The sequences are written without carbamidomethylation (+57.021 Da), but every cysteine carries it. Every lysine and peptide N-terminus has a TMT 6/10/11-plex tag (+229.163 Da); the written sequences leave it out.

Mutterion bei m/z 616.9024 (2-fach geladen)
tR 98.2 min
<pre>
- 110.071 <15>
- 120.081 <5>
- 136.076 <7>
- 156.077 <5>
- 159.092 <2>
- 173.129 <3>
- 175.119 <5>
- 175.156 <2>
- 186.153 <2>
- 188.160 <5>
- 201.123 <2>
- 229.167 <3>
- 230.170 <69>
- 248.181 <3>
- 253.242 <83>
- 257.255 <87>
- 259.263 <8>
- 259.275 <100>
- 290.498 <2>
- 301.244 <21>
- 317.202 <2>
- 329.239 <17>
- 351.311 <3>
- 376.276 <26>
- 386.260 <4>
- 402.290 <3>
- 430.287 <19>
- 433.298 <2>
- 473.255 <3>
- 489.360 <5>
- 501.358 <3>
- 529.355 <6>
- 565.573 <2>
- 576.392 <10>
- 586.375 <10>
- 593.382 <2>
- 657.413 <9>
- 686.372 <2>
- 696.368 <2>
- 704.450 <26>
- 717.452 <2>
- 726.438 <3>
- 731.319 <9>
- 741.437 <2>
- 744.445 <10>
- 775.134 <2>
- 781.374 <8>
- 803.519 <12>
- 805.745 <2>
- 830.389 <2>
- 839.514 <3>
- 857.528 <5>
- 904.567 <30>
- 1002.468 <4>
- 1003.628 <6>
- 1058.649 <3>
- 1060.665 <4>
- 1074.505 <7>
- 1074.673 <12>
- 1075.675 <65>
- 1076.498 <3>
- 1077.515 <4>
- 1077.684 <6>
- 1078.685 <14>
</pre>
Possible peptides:
  VTVGASLK - very strong
Elemental formula: C50[13C]8H103N11[15N]2O15
Theoretical neutral mass: 1231.7906 Da
Precursor mass error: -0.3 ppm
Protein's organism: Mytilus galloprovincialis
Peak identities:
230.170 → cleaved tag
301.244 → a1
329.239 → b1
376.276 → y1
402.290 → a2
430.287 → b2
489.360 → y2
501.358 → a3
529.355 → b3
576.392 → y3
586.375 → b4
657.413 → b5
704.450 → y5
726.438 → b6-H2O
744.445 → b6
803.519 → y6
839.514 → b7-H2O
857.528 → b7
904.567 → y7

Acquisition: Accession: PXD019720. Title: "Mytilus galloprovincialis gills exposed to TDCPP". Source organism: Mytilus galloprovincialis. The protease used was trypsin. The measurements were made on LTQ Orbitrap Elite.